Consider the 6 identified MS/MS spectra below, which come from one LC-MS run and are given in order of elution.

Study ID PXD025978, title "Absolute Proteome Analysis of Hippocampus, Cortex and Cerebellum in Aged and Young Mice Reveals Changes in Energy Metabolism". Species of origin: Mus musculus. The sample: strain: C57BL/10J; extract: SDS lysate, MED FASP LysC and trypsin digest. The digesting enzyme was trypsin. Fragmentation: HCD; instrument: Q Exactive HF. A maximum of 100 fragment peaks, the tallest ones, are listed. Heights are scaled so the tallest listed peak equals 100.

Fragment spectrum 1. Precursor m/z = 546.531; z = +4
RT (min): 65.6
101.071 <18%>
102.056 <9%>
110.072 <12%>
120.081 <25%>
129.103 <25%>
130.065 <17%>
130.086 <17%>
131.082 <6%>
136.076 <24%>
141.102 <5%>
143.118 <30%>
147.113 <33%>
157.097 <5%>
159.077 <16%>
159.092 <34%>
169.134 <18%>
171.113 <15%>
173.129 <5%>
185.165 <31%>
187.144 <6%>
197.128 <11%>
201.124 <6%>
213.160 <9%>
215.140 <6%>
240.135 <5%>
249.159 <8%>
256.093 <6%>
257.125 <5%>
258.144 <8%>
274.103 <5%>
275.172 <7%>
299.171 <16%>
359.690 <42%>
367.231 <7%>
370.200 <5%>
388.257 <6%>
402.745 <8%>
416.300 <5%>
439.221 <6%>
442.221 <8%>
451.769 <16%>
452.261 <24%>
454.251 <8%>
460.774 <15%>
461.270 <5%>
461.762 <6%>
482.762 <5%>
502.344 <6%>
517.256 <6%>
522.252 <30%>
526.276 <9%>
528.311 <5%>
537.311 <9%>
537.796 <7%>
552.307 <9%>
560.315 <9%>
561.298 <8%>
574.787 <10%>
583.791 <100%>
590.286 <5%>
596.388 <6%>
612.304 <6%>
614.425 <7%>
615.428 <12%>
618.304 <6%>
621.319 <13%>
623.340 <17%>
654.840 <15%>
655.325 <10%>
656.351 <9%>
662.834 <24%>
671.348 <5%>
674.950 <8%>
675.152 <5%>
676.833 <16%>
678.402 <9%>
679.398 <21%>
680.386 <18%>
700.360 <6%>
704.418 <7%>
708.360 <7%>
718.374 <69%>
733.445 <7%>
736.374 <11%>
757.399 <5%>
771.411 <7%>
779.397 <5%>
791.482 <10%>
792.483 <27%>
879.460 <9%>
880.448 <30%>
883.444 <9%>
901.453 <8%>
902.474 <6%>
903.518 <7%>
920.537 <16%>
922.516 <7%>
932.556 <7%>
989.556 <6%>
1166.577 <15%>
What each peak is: 147.113: y1 +K | 522.252: y6 | 621.319: y7 +V | 718.374: y8 +P | 359.690: y8²⁺ | 596.388: b6 | 733.445: b7 +H | 367.231: b7²⁺ | 402.745: b8²⁺ +A | 454.251: b9²⁺ +C | 482.762: b10²⁺ +G | 526.276: b11²⁺ +S | 1166.577: b12 +D | 583.791: b12²⁺ | 676.833: b13²⁺ +W | 129.103: y1-H2O | 130.086: y1-NH3 | 700.360: y8-H2O | 574.787: b12-H2O²⁺ | 110.072: H immonium | 159.092: W immonium
Candidates, best first: {"LAARLAHACGSDWIPVGSSGSK": "firm"}
Monoisotopic mass: 2182.0953 Da

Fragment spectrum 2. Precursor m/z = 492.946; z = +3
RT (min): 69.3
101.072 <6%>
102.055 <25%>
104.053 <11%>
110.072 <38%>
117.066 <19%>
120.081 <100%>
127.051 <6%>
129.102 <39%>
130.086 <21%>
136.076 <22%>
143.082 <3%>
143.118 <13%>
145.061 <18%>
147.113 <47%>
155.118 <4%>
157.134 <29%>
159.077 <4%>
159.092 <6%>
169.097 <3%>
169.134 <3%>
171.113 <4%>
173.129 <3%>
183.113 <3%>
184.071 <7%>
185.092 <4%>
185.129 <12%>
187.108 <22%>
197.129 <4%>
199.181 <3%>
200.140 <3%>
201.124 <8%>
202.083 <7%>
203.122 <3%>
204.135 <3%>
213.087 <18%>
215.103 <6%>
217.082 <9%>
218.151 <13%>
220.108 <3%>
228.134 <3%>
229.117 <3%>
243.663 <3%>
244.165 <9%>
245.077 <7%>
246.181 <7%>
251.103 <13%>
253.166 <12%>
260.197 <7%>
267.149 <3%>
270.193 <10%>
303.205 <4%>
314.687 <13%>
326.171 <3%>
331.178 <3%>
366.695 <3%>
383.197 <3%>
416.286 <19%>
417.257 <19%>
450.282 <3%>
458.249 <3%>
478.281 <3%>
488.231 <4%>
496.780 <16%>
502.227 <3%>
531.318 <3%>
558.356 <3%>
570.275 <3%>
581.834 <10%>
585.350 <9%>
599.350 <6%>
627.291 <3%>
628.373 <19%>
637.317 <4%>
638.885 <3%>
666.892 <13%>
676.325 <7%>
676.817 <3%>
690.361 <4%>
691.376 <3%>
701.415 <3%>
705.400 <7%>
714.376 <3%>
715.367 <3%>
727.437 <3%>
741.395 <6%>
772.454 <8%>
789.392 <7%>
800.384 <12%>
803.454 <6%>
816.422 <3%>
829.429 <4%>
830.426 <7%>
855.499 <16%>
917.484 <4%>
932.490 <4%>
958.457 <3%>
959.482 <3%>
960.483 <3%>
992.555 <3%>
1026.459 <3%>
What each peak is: 147.113: y1 +K | 246.181: y2 +V | 303.205: y3 +G | 416.286: y4 +I | 531.318: y5 +D | 628.373: y6 +P | 314.687: y6²⁺ | 727.437: y7 +V | 855.499: y9 +GA | 992.555: y10 +H | 496.780: y10²⁺ | 581.834: y12²⁺ +GL | 666.892: y14²⁺ +GL | 145.061: b2 +GS | 202.083: b3 +G | 129.102: y1-H2O | 130.086: y1-NH3 | 127.051: b2-H2O | 184.071: b3-H2O | 331.178: b8-H2O²⁺ | 366.695: b9-H2O²⁺ | 117.066: a2 | 228.134: internal-GLG | 326.171: internal-PDI | 110.072: H immonium
Candidates, best first: {"GSGLGLHGAVPDIGVK": "firm"}
Monoisotopic mass: 1475.8096 Da

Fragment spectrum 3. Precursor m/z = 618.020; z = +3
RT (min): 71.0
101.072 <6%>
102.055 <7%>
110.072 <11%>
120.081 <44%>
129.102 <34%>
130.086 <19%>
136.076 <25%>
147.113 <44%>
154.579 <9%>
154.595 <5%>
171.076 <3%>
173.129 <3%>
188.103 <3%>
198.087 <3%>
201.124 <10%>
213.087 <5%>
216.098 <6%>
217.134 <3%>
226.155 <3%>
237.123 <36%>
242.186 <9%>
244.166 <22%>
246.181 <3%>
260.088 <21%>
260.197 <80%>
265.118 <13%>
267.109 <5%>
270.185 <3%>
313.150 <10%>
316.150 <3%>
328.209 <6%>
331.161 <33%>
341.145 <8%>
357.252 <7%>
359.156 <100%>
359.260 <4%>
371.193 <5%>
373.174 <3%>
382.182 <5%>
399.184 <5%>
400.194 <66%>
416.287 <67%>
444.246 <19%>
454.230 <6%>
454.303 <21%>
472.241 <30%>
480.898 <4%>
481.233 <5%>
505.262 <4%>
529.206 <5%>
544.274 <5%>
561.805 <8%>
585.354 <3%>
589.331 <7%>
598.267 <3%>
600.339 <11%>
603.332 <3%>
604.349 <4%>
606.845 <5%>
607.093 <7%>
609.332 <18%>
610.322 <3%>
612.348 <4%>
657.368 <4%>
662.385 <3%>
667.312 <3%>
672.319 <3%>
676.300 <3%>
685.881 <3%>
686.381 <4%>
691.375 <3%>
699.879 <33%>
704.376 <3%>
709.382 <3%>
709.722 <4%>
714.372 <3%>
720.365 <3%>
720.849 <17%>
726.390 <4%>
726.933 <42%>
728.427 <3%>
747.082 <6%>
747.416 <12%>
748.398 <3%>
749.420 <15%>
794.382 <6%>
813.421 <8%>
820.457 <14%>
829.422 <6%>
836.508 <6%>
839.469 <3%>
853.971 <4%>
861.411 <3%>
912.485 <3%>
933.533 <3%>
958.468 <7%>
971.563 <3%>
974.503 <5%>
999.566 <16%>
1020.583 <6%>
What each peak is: 147.113: y1 +K | 260.197: y2 +L | 357.252: y3 +P | 454.303: y4 +P | 726.933: y12²⁺ | 400.194: b3 +QRD | 505.262: b8²⁺ | 561.805: b9²⁺ +I | 699.879: b11²⁺ +LY | 748.398: b12²⁺ +P | 129.102: y1-H2O | 130.086: y1-NH3 | 242.186: y2-H2O | 600.339: y5-NH3 | 382.182: b3-H2O | 101.072: a1 | 612.348: precursor-NH3³⁺ | 102.055: E immonium | 136.076: Y immonium
Candidates, best first: {"QRDPRLNEILYPPLK": "firm"}
Monoisotopic mass: 1851.0367 Da

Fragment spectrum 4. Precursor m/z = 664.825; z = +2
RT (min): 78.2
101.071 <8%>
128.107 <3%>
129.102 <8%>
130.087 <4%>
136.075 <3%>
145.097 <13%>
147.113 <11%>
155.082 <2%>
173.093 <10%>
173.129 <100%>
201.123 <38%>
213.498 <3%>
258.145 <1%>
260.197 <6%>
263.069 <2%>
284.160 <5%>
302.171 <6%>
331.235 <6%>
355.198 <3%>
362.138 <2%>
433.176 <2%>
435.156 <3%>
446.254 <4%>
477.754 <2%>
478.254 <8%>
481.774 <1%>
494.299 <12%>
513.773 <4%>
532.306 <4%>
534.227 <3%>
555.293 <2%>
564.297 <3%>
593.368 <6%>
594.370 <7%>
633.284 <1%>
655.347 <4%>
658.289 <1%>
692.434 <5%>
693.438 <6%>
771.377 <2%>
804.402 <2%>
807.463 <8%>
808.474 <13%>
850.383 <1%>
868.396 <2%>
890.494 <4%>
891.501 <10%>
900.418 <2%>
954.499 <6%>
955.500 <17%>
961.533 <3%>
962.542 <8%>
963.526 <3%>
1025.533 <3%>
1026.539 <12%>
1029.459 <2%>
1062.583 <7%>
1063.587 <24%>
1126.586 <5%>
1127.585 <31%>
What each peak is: 147.113: y1 +K | 658.289: y6 | 771.377: y7 +I | 900.418: y8 +E | 1029.459: y9 +E | 129.102: y1-H2O | 130.087: y1-NH3 | 136.075: Y immonium
Candidates, best first: {"VSLEEIYSGCTK": "good"}
Monoisotopic mass: 1327.6330 Da
Probable second peptide in the scan: TVTAM(ox)DVVYALK/2 at m/z 663.86, with 201.123: b2 | 260.197: y2 | 302.171: b3 | 331.235: y3 | 494.299: y4 | 593.368: y5 | 692.434: y6 | 807.463: y7 | 954.499: y8 | 1025.533: y9 | 1126.586: y10

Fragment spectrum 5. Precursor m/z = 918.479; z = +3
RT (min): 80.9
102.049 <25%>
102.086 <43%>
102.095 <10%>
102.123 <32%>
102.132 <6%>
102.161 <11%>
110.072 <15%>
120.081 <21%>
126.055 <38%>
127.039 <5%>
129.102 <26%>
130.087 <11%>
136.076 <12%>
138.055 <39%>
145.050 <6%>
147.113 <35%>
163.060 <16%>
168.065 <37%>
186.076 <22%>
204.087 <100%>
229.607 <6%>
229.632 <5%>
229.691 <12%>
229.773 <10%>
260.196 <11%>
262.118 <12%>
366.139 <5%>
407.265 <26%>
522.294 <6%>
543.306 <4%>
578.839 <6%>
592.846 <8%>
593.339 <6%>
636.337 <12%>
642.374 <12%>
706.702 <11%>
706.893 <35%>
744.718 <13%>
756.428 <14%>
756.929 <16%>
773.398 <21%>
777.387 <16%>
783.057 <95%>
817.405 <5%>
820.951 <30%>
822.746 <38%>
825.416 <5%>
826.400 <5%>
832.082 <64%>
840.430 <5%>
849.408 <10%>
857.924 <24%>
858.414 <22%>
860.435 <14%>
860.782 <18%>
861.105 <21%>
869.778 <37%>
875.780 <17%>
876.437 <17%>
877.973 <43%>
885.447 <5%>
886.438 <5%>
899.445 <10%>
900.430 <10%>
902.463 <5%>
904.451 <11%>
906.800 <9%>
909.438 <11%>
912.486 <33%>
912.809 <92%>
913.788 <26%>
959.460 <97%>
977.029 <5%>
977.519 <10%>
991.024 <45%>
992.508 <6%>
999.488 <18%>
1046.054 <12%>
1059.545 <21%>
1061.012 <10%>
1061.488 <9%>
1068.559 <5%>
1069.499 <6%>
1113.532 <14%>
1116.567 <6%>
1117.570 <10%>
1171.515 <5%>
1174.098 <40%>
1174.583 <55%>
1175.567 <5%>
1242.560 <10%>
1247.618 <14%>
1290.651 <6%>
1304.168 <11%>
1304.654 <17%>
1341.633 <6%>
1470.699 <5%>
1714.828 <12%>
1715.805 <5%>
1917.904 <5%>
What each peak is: 147.113: y1 +K | 260.196: y2 +L | 407.265: y3 +F | 522.294: y4 +D | 636.337: y5 +N | 773.398: y6 +H | 999.488: y8 +PE | 1113.532: y9 +N | 1242.560: y10 +E | 1341.633: y11 +V | 1470.699: y12 +E | 543.306: b9²⁺ | 592.846: b10²⁺ +V | 642.374: b11²⁺ +V | 706.893: b12²⁺ +E | 756.428: b13²⁺ +V | 820.951: b14²⁺ +E | 877.973: b15²⁺ +N | 991.024: b17²⁺ +PE | 1059.545: b18²⁺ +H | 1116.567: b19²⁺ +N | 1174.098: b20²⁺ +D | 1247.618: b21²⁺ +F | 1304.168: b22²⁺ +L | 129.102: y1-H2O | 130.087: y1-NH3 | 826.400: y14-NH3²⁺ | 1068.559: b9-NH3 | 912.486: precursor-H2O³⁺ | 912.809: precursor-NH3³⁺ | 110.072: H immonium | 120.081: F immonium | 136.076: Y immonium | 756.929: b13²⁺+i
Candidates, best first: {"VRGRLYPWGVVEVENPEHNDFLK": "firm"}
Monoisotopic mass: 2752.4085 Da

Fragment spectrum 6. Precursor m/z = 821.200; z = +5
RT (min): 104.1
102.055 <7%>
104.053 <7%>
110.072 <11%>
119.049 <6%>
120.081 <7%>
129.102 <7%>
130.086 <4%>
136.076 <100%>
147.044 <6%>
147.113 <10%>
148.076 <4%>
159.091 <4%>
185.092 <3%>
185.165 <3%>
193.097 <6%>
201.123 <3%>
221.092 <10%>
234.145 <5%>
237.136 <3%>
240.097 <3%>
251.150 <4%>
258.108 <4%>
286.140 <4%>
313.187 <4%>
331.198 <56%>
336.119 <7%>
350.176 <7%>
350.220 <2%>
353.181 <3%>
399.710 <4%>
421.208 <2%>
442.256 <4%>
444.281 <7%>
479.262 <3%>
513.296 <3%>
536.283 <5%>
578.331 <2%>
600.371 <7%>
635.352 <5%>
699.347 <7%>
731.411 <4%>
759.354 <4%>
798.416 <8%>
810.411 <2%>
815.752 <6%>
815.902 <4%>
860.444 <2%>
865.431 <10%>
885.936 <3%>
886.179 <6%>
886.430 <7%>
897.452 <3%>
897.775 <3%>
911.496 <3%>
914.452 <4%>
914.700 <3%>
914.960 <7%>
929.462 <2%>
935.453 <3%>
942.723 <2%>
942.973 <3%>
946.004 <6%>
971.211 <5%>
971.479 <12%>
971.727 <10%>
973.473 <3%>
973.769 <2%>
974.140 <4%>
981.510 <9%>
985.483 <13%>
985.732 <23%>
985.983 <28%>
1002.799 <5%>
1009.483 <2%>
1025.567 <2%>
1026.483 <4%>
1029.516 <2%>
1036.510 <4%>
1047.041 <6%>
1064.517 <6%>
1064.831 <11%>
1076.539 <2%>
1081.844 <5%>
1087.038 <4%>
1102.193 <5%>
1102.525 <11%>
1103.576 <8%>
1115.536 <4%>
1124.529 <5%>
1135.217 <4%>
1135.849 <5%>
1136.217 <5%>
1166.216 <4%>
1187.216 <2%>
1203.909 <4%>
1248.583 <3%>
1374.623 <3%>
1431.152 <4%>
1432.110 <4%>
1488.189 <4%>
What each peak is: 147.113: y1 +K | 234.145: y2 +S | 331.198: y3 +P | 444.281: y4 +I | 600.371: y6 +GV | 731.411: y7 +M | 860.444: y8 +E | 1076.539: y10 +SE | 1248.583: y12 +GD | 935.453: y24³⁺ | 1002.799: y26³⁺ +SD | 1026.483: y27³⁺ +A | 1102.193: y29³⁺ +IN | 1135.217: y30³⁺ +V | 221.092: b2 +YG | 336.119: b3 +D | 699.347: b6 +ILH | 350.176: b6²⁺ | 798.416: b7 +V | 399.710: b7²⁺ | 911.496: b8 +I | 1009.483: b26³⁺ | 1124.529: b29³⁺ +SEE | 1187.216: b31³⁺ +MG | 129.102: y1-H2O | 130.086: y1-NH3 | 313.187: y3-H2O | 971.479: y9-H2O | 193.097: a2 | 185.092: internal-PS | 201.123: internal-VT | 237.136: internal-HV | 251.150: internal-LH | 286.140: internal-GDI | 350.220: internal-LHV | 479.262: internal-DILH | 102.055: E immonium | 104.053: M immonium | 110.072: H immonium | 136.076: Y immonium | 159.091: W immonium | 1102.525: y29³⁺+i
Candidates, best first: {"YGDILHVINASDDEWWQARRVTLDGDSEEMGVIPSK": "firm"}
Monoisotopic mass: 4100.9538 Da